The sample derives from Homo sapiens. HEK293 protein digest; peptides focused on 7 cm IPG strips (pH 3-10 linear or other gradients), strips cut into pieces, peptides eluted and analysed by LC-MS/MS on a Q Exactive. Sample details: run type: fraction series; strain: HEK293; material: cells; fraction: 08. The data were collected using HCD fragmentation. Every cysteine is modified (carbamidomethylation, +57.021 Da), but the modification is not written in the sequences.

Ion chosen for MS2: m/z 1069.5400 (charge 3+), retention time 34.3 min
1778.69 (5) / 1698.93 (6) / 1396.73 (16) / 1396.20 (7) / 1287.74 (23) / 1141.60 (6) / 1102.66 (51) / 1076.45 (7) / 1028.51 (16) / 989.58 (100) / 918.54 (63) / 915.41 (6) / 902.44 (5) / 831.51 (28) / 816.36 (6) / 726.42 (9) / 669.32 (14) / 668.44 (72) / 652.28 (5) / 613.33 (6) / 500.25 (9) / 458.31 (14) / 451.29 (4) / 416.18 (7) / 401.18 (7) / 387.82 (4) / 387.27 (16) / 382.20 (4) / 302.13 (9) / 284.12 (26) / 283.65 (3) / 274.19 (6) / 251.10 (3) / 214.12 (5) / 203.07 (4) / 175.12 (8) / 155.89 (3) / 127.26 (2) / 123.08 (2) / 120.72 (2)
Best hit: SVNPGVM[Oxidation]VLLGCGALSSTCGQLASYPLALVR
Posterior probability: 0.90
PTMs: oxidation on M7 | Elemental formula: C138H232N38O43S3 | Theoretical neutral mass: 3205.6298 Da | Cleavages seen: 10 of 30 | Neutral mass: 3205.598 Da
Annotated peaks:
1778.69 (5) <none> / 1698.93 (6) <none> / 1396.73 (16) <none> / 1396.20 (7) <none> / 1287.74 (23) <y12> / 1141.60 (6) <none> / 1102.66 (51) <y10> / 1076.45 (7) <none> / 1028.51 (16) <none> / 989.58 (100) <y9> / 918.54 (63) <y8> / 915.41 (6) <none> / 902.44 (5) <none> / 831.51 (28) <y7> / 816.36 (6) <none> / 726.42 (9) <none> / 669.32 (14) <none> / 668.44 (72) <y6> / 652.28 (5) <none> / 613.33 (6) <none> / 500.25 (9) <int PGVM[Oxidation]V> / 458.31 (14) <y4> / 451.29 (4) <none> / 416.18 (7) <none> / 401.18 (7) <int PGVM[Oxidation]> / 387.82 (4) <none> / 387.27 (16) <y3> / 382.20 (4) <none> / 302.13 (9) <none> / 284.12 (26) <b3-NH3> / 283.65 (3) <none> / 274.19 (6) <y2> / 251.10 (3) <int SY> / 214.12 (5) <int VN> / 203.07 (4) <none> / 175.12 (8) <y1> / 155.89 (3) <none> / 127.26 (2) <none> / 123.08 (2) <none> / 120.72 (2) <none>